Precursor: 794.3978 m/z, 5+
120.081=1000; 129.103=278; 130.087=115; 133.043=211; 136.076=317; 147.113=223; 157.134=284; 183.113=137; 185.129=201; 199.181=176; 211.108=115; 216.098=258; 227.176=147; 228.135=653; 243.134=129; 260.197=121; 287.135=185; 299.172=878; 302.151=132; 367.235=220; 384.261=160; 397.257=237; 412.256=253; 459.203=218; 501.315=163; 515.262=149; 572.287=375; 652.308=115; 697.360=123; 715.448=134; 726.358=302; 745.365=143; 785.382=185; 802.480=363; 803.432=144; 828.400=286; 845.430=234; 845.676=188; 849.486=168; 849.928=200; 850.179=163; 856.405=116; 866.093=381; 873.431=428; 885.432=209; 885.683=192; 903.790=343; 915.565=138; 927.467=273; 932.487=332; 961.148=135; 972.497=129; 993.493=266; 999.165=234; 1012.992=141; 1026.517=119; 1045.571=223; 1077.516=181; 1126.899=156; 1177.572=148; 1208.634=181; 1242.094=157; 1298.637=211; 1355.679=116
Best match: LNAIC(cam)PGFVNTAILESIEKEENMGQYIEYKDHIK with an M+1 precursor
Chance of being right: 0.80
Runners-up: LNAIC(cam)PGFVN(deam)TAILESIEKEENMGQYIEYKDHIK (confidence 0.10)
The 1 Da shift has two readings: isotope or deamidation.
From protein: 15-hydroxyprostaglandin dehydrogenase [NAD(+)] (HPGD, P15428)
Protein positions: 178-211
Taxon: Homo sapiens
Marked peaks (top candidate):
120.081 imm(F)
129.103 y1-18
130.087 y1-17
133.043 imm(C(cam))
136.076 imm(Y)
147.113 y1
157.134 internal AI-28
185.129 internal AI
199.181 internal IL-28
211.108 b2-17
216.098 internal NT
227.176 internal IL
228.135 b2
243.134 internal LE
260.197 y2
287.135 internal NTA
299.172 b3
302.151 internal PGF
384.261 a4
397.257 y3
412.256 b4
459.203 internal NAIC(cam)
515.262 internal PGFVN
572.287 b5
652.308 b6-17
697.360 y11^2
726.358 b7
785.382 y19^3
828.400 y20^3
845.430 a8
856.405 b8-17
866.093 y21^3
873.431 b8
903.790 y22^3
927.467 y23^3
932.487 y7
961.148 y24^3
972.497 b9
999.165 y25^3
1012.992 y16^2
1045.571 y8
1077.516 y17^2
1177.572 y19^2
1208.634 y9
1242.094 y20^2
1298.637 y21^2

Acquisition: The origin of the sample is Homo sapiens. Conditions of this sample: material: bladder tissue; method: LC-MS/MS, Q Exactive HF. The proteins had been digested by trypsin. Note that fragmentation was by HCD.